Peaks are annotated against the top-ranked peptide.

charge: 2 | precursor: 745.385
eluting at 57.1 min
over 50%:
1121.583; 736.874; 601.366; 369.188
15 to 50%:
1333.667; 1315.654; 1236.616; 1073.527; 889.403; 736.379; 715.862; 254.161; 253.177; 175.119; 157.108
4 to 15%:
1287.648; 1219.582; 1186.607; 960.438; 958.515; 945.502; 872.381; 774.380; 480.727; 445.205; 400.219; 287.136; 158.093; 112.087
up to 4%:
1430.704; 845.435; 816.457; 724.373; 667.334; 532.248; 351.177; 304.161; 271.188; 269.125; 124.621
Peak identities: y1 +R = 175.119, y2 +E = 304.161, y5 +ALI = 601.366, y7 +ED = 845.435, y8 +L = 958.515, y9 +Y = 1121.583, y10 +D = 1236.616, y11 +P = 1333.667, y11^2 = 667.334, b2 +RP = 254.161, b3 +D = 369.188, b4 +Y = 532.248, b6 +LE = 774.380, b7 +D = 889.403, b7^2 = 445.205, b8 +A = 960.438, b8^2 = 480.727, b9 +L = 1073.527, b10 +I = 1186.607, b11 +E = 1315.654, y1-H2O = 157.108, y1-NH3 = 158.093, y2-NH3 = 287.136, y3-NH3 = 400.219, y10-NH3 = 1219.582, b3-H2O = 351.177, b7-NH3 = 872.381, a11 = 1287.648, precursor-H2O^2 = 736.379, precursor-NH3^2 = 736.874, imm. R-NH3 = 112.087
Sequences that fit:
1. RPDYLEDALIER 99%
Modified residues: none | Chemical formula: C65H104N18O22 | Monoisotopic mass: 1488.7573 Da | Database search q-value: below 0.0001 | Neutral mass: 1488.755 Da

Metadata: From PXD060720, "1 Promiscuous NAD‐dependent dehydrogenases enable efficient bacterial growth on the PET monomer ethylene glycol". Taxonomy: Paracoccus denitrificans SD1. Cleaved with trypsin. Fragment spectra were generated by HCD and measured on Orbitrap Exploris 480.